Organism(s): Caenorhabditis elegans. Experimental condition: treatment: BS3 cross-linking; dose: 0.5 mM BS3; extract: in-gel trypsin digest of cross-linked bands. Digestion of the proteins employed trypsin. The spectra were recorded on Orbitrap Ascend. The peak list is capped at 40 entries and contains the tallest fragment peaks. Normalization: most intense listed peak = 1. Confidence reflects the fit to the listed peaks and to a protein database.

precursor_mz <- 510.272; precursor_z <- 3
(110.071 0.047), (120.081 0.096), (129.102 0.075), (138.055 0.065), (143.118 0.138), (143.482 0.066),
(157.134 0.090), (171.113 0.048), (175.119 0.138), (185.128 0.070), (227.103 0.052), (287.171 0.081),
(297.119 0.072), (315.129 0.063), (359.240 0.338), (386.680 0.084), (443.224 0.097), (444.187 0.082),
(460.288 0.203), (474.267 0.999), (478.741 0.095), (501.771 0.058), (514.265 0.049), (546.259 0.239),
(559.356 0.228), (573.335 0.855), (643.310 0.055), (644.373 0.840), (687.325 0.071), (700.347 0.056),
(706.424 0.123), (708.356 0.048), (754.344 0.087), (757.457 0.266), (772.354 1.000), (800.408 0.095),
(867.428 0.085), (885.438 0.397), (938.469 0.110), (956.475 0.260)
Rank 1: [+42.0106]-KLM[+15.9949]DPELAVDALR
Conf.: 60%
Close rivals: none
Observed mass: 1527.794 Da
Annotation:
143.118	a1
157.134	int LA-CO
171.113	b1
175.119	y1
185.128	int LA
227.103	int PE
287.171	y5^2
359.240	y3
386.680	b6^2
443.224	b7^2
474.267	y4
478.741	b8^2
546.259	b4
573.335	y5
643.310	b5
644.373	y6
708.356	b6-CH4SO
754.344	b6-H2O
757.457	y7
772.354	b6
867.428	b7-H2O
885.438	b7
938.469	b8-H2O
956.475	b8